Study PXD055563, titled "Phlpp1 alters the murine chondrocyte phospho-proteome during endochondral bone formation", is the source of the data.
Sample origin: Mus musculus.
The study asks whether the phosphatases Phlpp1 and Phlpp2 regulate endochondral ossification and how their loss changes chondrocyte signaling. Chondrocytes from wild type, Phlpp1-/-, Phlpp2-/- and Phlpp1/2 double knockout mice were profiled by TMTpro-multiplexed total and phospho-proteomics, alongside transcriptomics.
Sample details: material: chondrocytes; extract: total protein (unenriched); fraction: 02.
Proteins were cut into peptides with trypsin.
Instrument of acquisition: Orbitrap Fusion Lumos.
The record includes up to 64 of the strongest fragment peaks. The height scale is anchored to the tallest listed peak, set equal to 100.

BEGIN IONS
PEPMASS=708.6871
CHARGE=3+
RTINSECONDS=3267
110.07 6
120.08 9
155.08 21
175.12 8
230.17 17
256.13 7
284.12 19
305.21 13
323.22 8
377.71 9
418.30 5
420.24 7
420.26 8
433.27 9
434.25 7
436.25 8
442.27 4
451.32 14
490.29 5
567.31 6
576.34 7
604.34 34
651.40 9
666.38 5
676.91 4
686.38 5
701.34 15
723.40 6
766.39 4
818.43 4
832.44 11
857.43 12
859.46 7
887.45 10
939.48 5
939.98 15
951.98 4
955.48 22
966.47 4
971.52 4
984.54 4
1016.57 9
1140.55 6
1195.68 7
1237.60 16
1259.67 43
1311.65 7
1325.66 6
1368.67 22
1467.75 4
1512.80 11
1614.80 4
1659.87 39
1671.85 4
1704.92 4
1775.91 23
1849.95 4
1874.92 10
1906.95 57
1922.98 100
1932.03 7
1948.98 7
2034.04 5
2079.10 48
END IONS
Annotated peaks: 175.12 y1, 305.21 tag ion, 433.27 b1, 490.29 b2, 576.34 a3, 604.34 b3, 701.34 y7, 857.43 y9, 859.46 a6, 887.45 b6, 1140.55 y12, 1237.60 y13
Hits:
- (tmtpro)-QGNPGEPGEPGVSGPMGPR (good, 90%)
Mods: a TMTpro tag on the N-terminus | Theoretical neutral mass: 2123.0390 Da | Intensity explained: 17% | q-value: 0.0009 | Protein's organism: Mus musculus | Neutral mass: 2123.039 Da | Specificity: one end was not made by the enzyme